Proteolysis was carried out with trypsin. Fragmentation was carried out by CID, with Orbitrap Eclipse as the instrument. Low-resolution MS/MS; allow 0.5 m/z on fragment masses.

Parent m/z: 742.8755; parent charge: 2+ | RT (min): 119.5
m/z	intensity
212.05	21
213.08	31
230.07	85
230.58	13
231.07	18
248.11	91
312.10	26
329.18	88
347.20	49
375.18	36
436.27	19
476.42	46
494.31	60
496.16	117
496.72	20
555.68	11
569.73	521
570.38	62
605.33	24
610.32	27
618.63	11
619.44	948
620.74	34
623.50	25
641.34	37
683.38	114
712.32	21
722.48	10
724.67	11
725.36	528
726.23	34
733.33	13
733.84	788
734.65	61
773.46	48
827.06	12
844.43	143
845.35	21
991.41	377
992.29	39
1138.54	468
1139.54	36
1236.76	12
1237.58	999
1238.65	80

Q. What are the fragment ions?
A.
* 1237.58 = b8
* 733.84 = precursor-H2O^2
* 1138.54 = b7
* 991.41 = b6
* 844.43 = b5
* 248.11 = y2
* 329.18 = y3-H2O
* 230.07 = y2-H2O
* 1238.65 = b8 M+1
* 494.31 = y4
* 347.20 = y3
* 773.46 = b4
* 992.29 = b6 M+1
* 641.34 = y5
* 1139.54 = b7 M+1
* 610.32 = b3
* 845.35 = b5 M+1
* 712.32 = y6
* 436.27 = b1

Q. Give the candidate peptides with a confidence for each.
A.
1) (tmtpro)-MSSYAFFVQT | 99%

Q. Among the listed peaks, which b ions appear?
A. b1, b3, b4, b5, b6, b7 and b8.